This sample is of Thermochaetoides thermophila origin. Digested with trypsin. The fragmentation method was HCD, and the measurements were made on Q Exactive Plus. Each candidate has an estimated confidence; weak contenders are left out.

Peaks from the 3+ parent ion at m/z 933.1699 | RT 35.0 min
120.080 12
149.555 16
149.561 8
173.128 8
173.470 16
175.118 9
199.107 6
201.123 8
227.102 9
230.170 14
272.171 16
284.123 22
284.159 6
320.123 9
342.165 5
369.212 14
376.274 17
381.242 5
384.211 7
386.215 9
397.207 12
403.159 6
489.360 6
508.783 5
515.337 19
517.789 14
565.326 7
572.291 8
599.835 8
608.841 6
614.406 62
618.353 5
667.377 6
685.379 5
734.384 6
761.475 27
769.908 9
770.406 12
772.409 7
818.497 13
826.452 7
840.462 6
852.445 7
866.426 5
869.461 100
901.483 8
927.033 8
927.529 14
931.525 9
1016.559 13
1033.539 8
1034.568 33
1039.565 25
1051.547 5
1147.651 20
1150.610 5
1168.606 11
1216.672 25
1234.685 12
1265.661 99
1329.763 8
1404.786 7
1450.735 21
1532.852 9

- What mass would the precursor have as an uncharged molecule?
  Multiplying (m/z − 1.00728) by 3 gives a neutral mass of 2796.488 Da.

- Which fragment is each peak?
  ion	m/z
y1 +R	175.118
y2 +P	272.171
y3 +N	386.215
y4 +W	572.291
y5 +L	685.379
y6 +S	772.409
y7 +P	869.461
y9 +GL	1039.565
y10 +E	1168.606
y11 +P	1265.661
y13 +GQ	1450.735
b3 +(tmt)-ATL	515.337
b4 +V	614.406
b5 +F	761.475
b6 +G	818.497
b8 +DT	1034.568
b9 +L	1147.651
b10 +S	1234.685
b12 +LG	1404.786
b13 +Q	1532.852
b8-18	1016.559
b10-18	1216.672
b11-18	1329.763
int. LS-28	173.128
int. PE-28	199.107
int. LS	201.123
int. PE	227.102
int. PEG	284.123
int. FGD	320.123
int. PEGL	397.207
imm. F	120.080
intact tag	230.170

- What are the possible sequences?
  #1 (tmt)-ATLVFGDTLSLGQPEGLPSLWNPR (very strong)

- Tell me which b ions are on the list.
  b3, b4, b5, b6, b8, b9, b10, b12 and b13.